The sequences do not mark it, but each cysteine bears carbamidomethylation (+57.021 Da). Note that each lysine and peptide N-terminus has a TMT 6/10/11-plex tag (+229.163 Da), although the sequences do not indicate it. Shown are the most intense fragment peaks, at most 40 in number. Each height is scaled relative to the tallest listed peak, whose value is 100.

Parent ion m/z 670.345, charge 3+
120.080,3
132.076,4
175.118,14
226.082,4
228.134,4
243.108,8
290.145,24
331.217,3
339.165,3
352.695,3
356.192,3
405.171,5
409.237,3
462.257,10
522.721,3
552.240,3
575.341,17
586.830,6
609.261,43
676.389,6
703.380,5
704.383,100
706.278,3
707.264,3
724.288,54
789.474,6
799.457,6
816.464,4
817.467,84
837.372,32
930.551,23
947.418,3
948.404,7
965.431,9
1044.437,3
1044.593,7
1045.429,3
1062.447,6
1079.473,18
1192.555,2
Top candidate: TMLELLNQLDGFDDR (prob. 0.99)
Mods: only the fixed ones | Elemental formula: C84[13C]4H142N21[15N]O29S | Explained intensity: 93% | Backbone bonds with an ion: 14 of 14 | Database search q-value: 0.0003 | Protein match: 26S proteasome regulatory subunit 4 homolog (CTHT_0068820, G0SH60) | Protein's organism: Chaetomium thermophilum
Fragment ions:
- Imm-F, 120.080
- y1, 175.118
- int. LN, 228.134
- int. NQ, 243.108
- y2, 290.145
- b1, 331.217
- int. LNQ, 356.192
- y3, 405.171
- b2, 462.257
- y4, 552.240
- b3, 575.341
- y5, 609.261
- a4, 676.389
- b4, 704.383
- y6-H2O, 706.278
- y6-NH3, 707.264
- y6, 724.288
- a5, 789.474
- b5-H2O, 799.457
- b5, 817.467
- y7, 837.372
- b6, 930.551
- y8-H2O, 947.418
- y8-NH3, 948.404
- y8, 965.431
- b7, 1044.593
- y9-NH3, 1062.447
- y9, 1079.473
- y10, 1192.555

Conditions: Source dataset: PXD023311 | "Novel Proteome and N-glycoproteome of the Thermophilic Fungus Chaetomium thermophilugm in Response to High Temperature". This sample is of Thermochaetoides thermophila origin. Sample conditions: strain: CGMCC 3.17990; material: mycelium; medium: CCM medium; time: 3 days growth; temperature: 30, 50 and 55 °C mixed in one TMT set; fraction: 18. Digest: trypsin. Setup: Q Exactive Plus, HCD.